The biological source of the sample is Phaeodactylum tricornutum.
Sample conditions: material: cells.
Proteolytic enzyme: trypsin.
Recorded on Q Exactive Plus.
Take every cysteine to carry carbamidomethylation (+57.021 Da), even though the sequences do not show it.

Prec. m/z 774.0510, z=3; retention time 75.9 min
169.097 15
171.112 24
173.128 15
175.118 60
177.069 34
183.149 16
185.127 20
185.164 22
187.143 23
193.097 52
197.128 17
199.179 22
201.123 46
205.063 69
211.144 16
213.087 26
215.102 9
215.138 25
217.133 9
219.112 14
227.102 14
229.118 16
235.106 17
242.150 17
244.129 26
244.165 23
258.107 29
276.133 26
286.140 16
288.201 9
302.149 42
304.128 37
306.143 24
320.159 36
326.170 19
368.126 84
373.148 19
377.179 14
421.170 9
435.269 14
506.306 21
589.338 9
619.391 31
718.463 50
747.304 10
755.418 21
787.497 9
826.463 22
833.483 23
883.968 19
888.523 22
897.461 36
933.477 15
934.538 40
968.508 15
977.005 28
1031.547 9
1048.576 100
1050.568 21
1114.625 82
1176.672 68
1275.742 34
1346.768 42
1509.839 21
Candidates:
1. M(ox)GYWDAAYAVKNTDVLALFR, probability 0.99
Modified residues: oxidation on M1
Chemical formula: C107H158N26O30S
Calculated mass: 2319.1358 Da
Error: -2.0 ppm
Explained intensity: 57%
Backbone bonds with an ion: 16 of 19
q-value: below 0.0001
Order not fixed by the main ion series: M1-G2, L18-F19
Annotated peaks:
AV internal	171.112
y1	175.118
a2	177.069
LA internal	185.127
b2	205.063
DV internal	215.102
AY internal	235.106
DAA internal	258.107
b3-CH4SO	304.128
AAY internal	306.143
b3	368.126
WDA internal	373.148
AAYA internal	377.179
DAAY internal	421.170
y3	435.269
y4	506.306
y5	619.391
y6	718.463
b7-CH4SO	747.304
y13++	755.418
y15++	826.463
y7	833.483
y16++	883.968
y8	934.538
y17-NH3++	968.508
y17++	977.005
y9-NH3	1031.547
y9	1048.576
y10	1176.672
y11	1275.742
y12	1346.768
y13	1509.839